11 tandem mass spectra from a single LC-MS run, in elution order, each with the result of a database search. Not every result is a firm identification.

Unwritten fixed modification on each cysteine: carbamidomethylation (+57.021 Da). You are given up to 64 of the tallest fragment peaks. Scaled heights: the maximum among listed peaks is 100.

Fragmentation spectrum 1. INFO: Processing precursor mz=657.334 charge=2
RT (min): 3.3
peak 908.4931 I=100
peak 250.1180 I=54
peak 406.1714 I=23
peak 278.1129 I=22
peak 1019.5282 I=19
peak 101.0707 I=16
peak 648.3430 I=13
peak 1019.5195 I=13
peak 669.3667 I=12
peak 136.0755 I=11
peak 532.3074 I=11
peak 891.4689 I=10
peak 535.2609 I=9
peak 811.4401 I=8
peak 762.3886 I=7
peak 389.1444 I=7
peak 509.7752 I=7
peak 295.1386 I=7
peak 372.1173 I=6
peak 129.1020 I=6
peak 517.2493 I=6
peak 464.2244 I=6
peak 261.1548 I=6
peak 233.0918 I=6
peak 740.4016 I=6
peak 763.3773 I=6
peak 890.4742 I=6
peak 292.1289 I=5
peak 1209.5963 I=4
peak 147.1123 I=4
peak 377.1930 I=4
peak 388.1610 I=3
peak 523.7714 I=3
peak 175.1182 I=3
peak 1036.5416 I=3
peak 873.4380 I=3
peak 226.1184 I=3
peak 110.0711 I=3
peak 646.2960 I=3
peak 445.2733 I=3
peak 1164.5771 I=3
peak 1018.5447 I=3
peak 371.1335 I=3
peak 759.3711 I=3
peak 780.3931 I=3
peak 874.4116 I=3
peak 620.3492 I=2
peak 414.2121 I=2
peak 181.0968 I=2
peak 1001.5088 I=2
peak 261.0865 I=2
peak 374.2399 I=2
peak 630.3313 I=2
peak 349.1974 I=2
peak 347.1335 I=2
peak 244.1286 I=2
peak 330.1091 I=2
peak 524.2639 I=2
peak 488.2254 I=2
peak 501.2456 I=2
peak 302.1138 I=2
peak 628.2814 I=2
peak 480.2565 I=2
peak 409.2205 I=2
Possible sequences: {"NYQPAAHSALNK": "99%"}
Peak annotations: 147.1123: y1, 261.1548: y2, 374.2399: y3, 445.2733: y4, 532.3074: y5, 669.3667: y6, 740.4016: y7, 811.4401: y8, 908.4931: y9, 1036.5416: y10, 278.1129: b2, 406.1714: b3, 129.1020: y1-H2O, 244.1286: y2-NH3, 890.4742: y9-H2O, 891.4689: y9-NH3, 1018.5447: y10-H2O, 1019.5282: y10-NH3, 509.7752: y10-H2O²⁺, 261.0865: b2-NH3, 388.1610: b3-H2O, 389.1444: b3-NH3, 250.1180: a2, 226.1184: internal QP, 292.1289: internal YQ, 377.1930: internal PAAH, 409.2205: internal HSAL, 464.2244: internal PAAHS, 535.2609: internal PAAHSA, 101.0707: Imm-Q, 110.0711: Imm-H, 136.0755: Imm-Y

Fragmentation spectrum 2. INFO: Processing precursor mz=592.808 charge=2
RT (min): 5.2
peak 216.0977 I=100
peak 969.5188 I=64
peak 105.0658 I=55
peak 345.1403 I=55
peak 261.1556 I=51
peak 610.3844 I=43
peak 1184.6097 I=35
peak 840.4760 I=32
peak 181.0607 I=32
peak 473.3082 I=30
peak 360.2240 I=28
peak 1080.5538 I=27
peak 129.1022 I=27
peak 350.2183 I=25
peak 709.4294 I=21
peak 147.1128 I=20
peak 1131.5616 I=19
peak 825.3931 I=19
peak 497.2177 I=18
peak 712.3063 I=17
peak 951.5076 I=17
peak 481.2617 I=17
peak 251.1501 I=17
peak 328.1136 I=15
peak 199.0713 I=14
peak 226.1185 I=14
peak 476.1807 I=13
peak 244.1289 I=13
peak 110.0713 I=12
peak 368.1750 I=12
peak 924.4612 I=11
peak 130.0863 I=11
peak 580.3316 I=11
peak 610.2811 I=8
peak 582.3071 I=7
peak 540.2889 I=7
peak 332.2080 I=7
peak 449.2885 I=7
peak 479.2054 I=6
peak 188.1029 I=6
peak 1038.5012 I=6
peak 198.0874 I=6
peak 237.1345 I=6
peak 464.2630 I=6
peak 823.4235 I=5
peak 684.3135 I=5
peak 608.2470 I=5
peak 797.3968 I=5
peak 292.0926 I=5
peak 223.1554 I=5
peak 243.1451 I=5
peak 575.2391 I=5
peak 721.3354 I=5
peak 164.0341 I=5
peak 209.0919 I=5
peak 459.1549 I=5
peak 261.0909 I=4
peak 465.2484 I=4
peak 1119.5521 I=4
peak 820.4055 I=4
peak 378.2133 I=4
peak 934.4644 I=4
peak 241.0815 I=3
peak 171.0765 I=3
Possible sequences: {"SQEMVHLVNK": "99%"}
Peak annotations: 147.1128: y1, 261.1556: y2, 360.2240: y3, 473.3082: y4, 709.4294: y6, 840.4760: y7, 969.5188: y8, 216.0977: b2, 345.1403: b3, 476.1807: b4, 712.3063: b6, 825.3931: b7, 924.4612: b8, 1038.5012: b9, 129.1022: y1-H2O, 130.0863: y1-NH3, 243.1451: y2-H2O, 244.1289: y2-NH3, 951.5076: y8-H2O, 1080.5538: y9-NH3, 540.2889: y9-H2O²⁺, 198.0874: b2-H2O, 199.0713: b2-NH3, 328.1136: b3-NH3, 459.1549: b4-NH3, 188.1029: a2, 684.3135: a6, 797.3968: a7, 1184.6097: parent, 223.1554: internal HL-CO, 237.1345: internal VH, 251.1501: internal HL, 261.0909: internal EM, 350.2183: internal VHL, 368.1750: internal MVH, 449.2885: internal VHLV, 464.2630: internal HLVN, 481.2617: internal MVHL, 497.2177: internal EMVH, 110.0713: Imm-H

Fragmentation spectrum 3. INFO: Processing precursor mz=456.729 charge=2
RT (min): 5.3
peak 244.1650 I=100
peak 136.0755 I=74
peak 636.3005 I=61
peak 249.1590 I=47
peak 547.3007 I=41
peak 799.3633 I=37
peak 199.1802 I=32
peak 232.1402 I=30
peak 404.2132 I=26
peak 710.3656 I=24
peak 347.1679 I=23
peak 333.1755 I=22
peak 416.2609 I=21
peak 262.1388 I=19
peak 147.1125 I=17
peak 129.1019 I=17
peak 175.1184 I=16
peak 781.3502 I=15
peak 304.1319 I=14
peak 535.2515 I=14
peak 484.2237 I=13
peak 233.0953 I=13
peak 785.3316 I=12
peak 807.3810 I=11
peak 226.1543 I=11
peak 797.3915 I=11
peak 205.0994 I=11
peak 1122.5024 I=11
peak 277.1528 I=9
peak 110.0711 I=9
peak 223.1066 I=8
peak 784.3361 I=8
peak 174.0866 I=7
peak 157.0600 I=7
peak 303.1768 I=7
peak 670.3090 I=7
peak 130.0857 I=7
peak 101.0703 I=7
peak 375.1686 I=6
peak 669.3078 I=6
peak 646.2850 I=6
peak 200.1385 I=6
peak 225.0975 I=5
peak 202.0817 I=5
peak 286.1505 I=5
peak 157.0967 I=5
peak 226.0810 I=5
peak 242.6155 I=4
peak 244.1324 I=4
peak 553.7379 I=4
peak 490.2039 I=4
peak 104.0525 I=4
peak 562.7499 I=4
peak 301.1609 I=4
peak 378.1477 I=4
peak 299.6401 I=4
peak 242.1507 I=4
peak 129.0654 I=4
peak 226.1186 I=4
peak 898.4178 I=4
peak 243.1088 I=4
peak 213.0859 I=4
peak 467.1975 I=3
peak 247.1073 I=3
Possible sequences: {"IYTMAADK": "99%"}
Peak annotations: 147.1125: y1, 262.1388: y2, 333.1755: y3, 404.2132: y4, 535.2515: y5, 636.3005: y6, 799.3633: y7, 277.1528: b2, 129.1019: y1-H2O, 130.0857: y1-NH3, 781.3502: y7-H2O, 249.1590: a2, 304.1319: internal TMA, 375.1686: internal TMAA, 467.1975: internal YTMA, 104.0525: Imm-M, 136.0755: Imm-Y

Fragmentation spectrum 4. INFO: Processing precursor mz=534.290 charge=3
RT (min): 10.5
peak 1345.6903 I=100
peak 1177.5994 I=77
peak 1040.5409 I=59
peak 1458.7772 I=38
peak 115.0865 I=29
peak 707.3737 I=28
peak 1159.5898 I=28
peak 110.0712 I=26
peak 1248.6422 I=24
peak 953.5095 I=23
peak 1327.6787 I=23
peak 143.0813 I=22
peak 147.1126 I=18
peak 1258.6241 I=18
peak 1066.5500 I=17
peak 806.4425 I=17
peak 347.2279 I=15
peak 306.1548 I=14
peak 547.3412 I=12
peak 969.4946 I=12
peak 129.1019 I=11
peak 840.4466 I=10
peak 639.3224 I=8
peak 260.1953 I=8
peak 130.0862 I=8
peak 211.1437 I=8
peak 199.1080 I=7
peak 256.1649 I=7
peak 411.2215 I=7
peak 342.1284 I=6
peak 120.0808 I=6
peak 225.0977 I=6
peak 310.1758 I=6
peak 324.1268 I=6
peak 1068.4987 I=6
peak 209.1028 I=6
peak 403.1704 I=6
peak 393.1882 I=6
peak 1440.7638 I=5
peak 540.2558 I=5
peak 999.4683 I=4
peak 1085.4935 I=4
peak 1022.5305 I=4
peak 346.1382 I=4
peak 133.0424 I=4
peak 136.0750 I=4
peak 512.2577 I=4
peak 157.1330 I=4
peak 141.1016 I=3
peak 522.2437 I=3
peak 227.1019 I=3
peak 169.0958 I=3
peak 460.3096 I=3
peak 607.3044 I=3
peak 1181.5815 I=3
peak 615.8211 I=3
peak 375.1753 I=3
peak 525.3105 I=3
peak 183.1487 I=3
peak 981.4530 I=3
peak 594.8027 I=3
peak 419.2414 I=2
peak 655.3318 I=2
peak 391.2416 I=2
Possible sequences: {"AALPAHSFVCSLSLK": "99%"}
Peak annotations: 147.1126: y1, 260.1953: y2, 347.2279: y3, 460.3096: y4, 547.3412: y5, 707.3737: y6, 806.4425: y7, 953.5095: y8, 1040.5409: y9, 1177.5994: y10, 1248.6422: y11, 1345.6903: y12, 1458.7772: y13, 143.0813: b2, 256.1649: b3, 129.1019: y1-H2O, 130.0862: y1-NH3, 1022.5305: y9-H2O, 512.2577: y9-NH3²⁺, 1159.5898: y10-H2O, 615.8211: y11-H2O²⁺, 1327.6787: y12-H2O, 1440.7638: y13-H2O, 115.0865: a2, 141.1016: internal PA-CO, 169.0958: internal PA, 183.1487: internal LP-CO, 209.1028: internal AH, 211.1437: internal LP, 225.0977: internal HS, 306.1548: internal PAH, 393.1882: internal PAHS, 419.2414: internal LPAH, 540.2558: internal PAHSF, 639.3224: internal PAHSFV, 110.0712: Imm-H, 120.0808: Imm-F, 133.0424: Imm-C(cam)

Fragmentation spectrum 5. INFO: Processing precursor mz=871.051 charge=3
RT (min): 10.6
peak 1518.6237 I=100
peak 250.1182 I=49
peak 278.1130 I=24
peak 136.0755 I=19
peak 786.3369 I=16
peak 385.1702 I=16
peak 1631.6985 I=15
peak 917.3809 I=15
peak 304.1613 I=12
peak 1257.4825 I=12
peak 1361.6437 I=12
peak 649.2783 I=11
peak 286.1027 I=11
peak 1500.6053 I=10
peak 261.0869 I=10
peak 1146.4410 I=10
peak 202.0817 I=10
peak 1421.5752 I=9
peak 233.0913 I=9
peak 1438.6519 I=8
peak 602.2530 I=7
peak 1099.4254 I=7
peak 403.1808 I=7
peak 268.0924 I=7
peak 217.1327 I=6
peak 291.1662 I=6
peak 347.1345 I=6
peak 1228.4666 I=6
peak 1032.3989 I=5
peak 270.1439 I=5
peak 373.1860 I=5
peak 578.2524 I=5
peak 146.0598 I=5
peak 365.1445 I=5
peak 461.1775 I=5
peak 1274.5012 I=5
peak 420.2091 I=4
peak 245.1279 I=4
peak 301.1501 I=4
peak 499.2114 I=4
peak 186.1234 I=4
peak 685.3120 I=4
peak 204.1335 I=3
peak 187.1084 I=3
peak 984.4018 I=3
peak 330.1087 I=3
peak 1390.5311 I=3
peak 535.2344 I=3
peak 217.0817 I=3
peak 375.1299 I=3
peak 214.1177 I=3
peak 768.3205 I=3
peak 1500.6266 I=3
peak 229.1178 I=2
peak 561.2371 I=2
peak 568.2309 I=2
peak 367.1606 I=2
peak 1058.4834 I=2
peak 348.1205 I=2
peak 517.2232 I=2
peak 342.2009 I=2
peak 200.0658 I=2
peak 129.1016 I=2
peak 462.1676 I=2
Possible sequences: {"NYSNVDTSVIPFQNDMHNDESGK": "99%"}
Peak annotations: 204.1335: y2, 291.1662: y3, 420.2091: y4, 535.2344: y5, 649.2783: y6, 786.3369: y7, 917.3809: y8, 1032.3989: y9, 1146.4410: y10, 1274.5012: y11, 1421.5752: y12, 1518.6237: y13, 1631.6985: y14, 278.1130: b2, 365.1445: b3, 578.2524: b5, 129.1016: y1-H2O, 186.1234: y2-H2O, 187.1084: y2-NH3, 403.1808: y4-NH3, 517.2232: y5-H2O, 768.3205: y7-H2O, 1257.4825: y11-NH3, 1500.6266: y13-H2O, 261.0869: b2-NH3, 347.1345: b3-H2O, 348.1205: b3-NH3, 461.1775: b4-H2O, 462.1676: b4-NH3, 561.2371: b5-NH3, 250.1182: a2, 202.0817: internal SN, 214.1177: internal NV, 217.0817: internal DT, 217.1327: internal PF-CO, 245.1279: internal PF, 301.1501: internal SNV, 373.1860: internal PFQ, 602.2530: internal PFQND, 136.0755: Imm-Y

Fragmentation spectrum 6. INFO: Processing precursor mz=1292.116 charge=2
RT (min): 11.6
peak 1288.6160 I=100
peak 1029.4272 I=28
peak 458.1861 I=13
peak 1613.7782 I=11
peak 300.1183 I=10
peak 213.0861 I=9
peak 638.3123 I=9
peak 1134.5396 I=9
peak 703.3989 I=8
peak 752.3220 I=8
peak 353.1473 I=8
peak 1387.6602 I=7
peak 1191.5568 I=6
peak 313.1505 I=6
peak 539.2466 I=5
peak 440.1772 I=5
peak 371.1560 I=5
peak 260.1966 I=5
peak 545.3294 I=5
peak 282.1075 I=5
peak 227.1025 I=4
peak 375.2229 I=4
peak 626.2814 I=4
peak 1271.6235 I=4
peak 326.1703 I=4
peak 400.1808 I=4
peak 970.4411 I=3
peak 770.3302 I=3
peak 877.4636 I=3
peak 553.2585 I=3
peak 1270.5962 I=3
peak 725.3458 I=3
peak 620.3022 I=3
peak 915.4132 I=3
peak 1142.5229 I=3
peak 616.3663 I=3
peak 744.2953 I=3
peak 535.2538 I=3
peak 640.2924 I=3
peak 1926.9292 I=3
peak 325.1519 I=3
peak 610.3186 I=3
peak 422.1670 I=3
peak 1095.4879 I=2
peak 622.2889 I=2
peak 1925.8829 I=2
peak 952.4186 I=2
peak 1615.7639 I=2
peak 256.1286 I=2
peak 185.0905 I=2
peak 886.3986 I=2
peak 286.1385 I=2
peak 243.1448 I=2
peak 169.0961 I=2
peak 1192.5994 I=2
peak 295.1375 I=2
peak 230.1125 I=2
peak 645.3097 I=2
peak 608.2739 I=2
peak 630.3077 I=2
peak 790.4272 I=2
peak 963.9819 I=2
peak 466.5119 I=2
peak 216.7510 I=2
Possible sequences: {"SLPDSASPAGSPEVPGPCSSSAGLDLK": "90%"}
Peak annotations: 260.1966: y2, 375.2229: y3, 545.3294: y5, 616.3663: y6, 703.3989: y7, 790.4272: y8, 877.4636: y9, 1134.5396: y11, 1191.5568: y12, 1288.6160: y13, 1613.7782: y16, 970.4411: b11, 1270.5962: y13-H2O, 553.2585: b6-H2O, 640.2924: b7-H2O, 952.4186: b11-H2O, 169.0961: internal PA, 185.0905: internal SP, 213.0861: internal PD, 227.1025: internal PE, 256.1286: internal ASP, 282.1075: internal PDS-H2O, 286.1385: internal GLD, 300.1183: internal PDS, 313.1505: internal SPAG, 326.1703: internal LPD, 371.1560: internal PDSA, 458.1861: internal PDSAS, 539.2466: internal PAGSPE

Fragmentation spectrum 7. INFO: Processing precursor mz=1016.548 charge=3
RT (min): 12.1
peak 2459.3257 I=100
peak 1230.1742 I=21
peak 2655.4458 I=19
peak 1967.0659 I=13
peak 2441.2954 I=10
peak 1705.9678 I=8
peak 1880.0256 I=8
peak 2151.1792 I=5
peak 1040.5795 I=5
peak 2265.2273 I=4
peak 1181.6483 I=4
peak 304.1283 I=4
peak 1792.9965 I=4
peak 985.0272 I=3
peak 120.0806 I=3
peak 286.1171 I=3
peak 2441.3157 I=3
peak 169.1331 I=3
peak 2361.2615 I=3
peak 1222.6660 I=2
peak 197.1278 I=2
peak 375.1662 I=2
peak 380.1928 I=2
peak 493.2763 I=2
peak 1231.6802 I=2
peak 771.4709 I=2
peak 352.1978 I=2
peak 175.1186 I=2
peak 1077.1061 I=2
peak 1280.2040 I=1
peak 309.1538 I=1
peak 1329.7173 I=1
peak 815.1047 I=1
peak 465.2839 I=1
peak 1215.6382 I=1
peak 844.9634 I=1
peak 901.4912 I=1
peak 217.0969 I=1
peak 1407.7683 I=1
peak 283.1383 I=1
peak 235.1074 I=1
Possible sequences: {"FSSAPVPPNALSSSPAPNIQTGRPLVLSSR": "90%"}
Peak annotations: 175.1186: y1, 771.4709: y7, 1705.9678: y16, 1792.9965: y17, 1880.0256: y18, 1967.0659: y19, 1040.5795: y20²⁺, 2151.1792: y21, 2265.2273: y22, 1181.6483: y23²⁺, 2459.3257: y24, 1230.1742: y24²⁺, 2655.4458: y26, 235.1074: b2, 844.9634: y16-NH3²⁺, 2441.3157: y24-H2O, 217.0969: b2-H2O, 304.1283: b3-H2O, 375.1662: b4-H2O, 169.1331: internal PV-CO, 197.1278: internal PV, 283.1383: internal PNA, 309.1538: internal PPN, 380.1928: internal PPNA, 493.2763: internal PPNAL, 120.0806: Imm-F

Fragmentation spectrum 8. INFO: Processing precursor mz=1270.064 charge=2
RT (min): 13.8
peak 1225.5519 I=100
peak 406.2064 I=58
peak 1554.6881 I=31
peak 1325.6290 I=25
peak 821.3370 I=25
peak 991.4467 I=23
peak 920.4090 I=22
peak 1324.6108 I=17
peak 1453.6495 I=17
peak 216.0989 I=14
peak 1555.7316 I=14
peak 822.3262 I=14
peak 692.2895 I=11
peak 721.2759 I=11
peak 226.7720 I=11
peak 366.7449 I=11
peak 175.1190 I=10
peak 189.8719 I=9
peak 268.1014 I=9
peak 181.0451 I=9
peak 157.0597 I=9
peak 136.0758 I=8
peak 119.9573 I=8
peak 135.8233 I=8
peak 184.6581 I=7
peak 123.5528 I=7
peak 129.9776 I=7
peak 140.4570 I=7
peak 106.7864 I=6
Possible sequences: {"EYGSSQSFVTEVSFAVENGDSGSR": "90%"}
Peak annotations: 175.1190: y1, 406.2064: y4, 692.2895: y7, 821.3370: y8, 920.4090: y9, 991.4467: y10, 1225.5519: y12, 1324.6108: y13, 1453.6495: y14, 1554.6881: y15, 721.2759: b7-H2O, 216.0989: internal SQ, 136.0758: Imm-Y

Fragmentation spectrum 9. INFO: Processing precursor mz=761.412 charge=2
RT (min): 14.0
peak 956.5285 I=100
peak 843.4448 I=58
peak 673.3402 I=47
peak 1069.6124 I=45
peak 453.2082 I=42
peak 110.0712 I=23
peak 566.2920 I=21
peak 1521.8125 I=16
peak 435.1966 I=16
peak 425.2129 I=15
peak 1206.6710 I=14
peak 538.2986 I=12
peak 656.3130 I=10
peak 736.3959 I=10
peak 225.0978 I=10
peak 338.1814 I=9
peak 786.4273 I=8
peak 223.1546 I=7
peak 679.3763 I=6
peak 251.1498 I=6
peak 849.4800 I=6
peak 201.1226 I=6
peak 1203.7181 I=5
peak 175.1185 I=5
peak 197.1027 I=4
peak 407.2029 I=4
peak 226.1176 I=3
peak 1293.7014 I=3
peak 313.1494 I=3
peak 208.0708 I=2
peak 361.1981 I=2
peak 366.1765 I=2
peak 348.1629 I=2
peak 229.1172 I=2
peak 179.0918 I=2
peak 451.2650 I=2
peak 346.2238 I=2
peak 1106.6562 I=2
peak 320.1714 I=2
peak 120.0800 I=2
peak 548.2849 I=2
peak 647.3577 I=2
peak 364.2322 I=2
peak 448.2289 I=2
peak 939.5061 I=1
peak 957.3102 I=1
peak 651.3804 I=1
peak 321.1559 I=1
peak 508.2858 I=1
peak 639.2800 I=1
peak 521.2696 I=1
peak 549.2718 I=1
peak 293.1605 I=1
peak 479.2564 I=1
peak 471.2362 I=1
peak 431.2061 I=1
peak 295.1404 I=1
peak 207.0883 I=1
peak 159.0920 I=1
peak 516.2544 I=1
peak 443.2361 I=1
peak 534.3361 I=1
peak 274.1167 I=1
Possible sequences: {"DLSHILGIPQSWR": "99%"}
Peak annotations: 175.1185: y1, 361.1981: y2, 448.2289: y3, 673.3402: y5, 786.4273: y6, 843.4448: y7, 956.5285: y8, 1069.6124: y9, 1206.6710: y10, 1293.7014: y11, 647.3577: y11²⁺, 229.1172: b2, 453.2082: b4, 566.2920: b5, 679.3763: b6, 736.3959: b7, 849.4800: b8, 431.2061: y3-NH3, 656.3130: y5-NH3, 939.5061: y8-NH3, 435.1966: b4-H2O, 548.2849: b5-H2O, 201.1226: a2, 425.2129: a4, 538.2986: a5, 651.3804: a6, 1521.8125: parent, 197.1027: internal SH-CO, 207.0883: internal SH-H2O, 223.1546: internal HI-CO, 225.0978: internal SH, 226.1176: internal PQ, 251.1498: internal HI, 274.1167: internal SW, 295.1404: internal PQS-H2O, 313.1494: internal PQS, 320.1714: internal LSH-H2O, 338.1814: internal LSH, 364.2322: internal HIL, 451.2650: internal LSHI, 110.0712: Imm-H, 159.0920: Imm-W

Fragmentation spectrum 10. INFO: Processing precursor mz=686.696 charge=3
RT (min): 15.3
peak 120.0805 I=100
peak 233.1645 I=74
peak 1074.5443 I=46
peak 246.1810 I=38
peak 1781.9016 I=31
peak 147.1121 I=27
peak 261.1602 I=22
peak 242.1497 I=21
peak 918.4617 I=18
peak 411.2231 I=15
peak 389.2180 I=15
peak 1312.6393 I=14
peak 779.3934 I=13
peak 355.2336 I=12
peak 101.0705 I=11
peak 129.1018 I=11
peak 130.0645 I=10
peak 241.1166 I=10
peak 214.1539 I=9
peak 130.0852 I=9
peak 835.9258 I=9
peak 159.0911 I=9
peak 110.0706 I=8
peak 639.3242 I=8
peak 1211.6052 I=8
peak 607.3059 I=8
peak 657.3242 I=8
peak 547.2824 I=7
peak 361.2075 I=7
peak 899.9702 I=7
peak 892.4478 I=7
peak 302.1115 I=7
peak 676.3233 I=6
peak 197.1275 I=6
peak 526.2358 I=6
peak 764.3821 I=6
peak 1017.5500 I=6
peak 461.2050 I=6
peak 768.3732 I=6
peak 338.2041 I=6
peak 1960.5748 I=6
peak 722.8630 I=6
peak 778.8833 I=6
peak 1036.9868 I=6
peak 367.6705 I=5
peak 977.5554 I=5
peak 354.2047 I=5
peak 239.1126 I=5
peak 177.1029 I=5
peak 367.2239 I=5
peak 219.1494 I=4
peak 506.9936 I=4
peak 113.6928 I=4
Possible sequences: {"FLQLLMTHGVLEEWDVK": "99%"}
Peak annotations: 147.1121: y1, 246.1810: y2, 361.2075: y3, 547.2824: y4, 676.3233: y5, 918.4617: y7, 1074.5443: y9, 1211.6052: y10, 1312.6393: y11, 778.8833: y13²⁺, 261.1602: b2, 389.2180: b3, 129.1018: y1-H2O, 130.0852: y1-NH3, 233.1645: a2, 214.1539: internal LQ-CO, 239.1126: internal TH, 242.1497: internal LQ, 302.1115: internal WD, 355.2336: internal LQL, 101.0705: Imm-Q, 110.0706: Imm-H, 120.0805: Imm-F, 159.0911: Imm-W

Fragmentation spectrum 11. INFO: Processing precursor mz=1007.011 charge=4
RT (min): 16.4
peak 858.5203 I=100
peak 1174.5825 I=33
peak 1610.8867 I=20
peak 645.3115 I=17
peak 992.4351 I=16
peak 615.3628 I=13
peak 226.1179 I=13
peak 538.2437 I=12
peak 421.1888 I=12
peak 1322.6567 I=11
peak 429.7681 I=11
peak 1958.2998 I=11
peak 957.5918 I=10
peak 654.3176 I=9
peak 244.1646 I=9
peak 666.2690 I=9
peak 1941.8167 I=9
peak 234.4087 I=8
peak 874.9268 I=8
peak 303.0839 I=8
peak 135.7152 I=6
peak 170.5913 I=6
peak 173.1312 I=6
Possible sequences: {"NNPHGETLETLTMATVCLFSAQPQLADQVPPLGHLPK": "60%"}
Peak annotations: 244.1646: y2, 858.5203: y8, 429.7681: y8²⁺, 957.5918: y9, 992.4351: b9, 654.3176: b12²⁺, 538.2437: b10-H2O²⁺, 645.3115: b12-H2O²⁺, 226.1179: internal QP, 421.1888: internal CLF, 615.3628: internal PPLGHL

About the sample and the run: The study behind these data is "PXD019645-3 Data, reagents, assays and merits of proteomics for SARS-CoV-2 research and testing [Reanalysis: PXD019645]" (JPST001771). Cell lysates digested, peptides fractionated into many fractions (possibly stable isotope labelled), analysed by LC-MS/MS on an Orbitrap Fusion Lumos; reanalysed with MaxQuant. Proteolysis: trypsin. The instrument in this experiment was Orbitrap Fusion Lumos.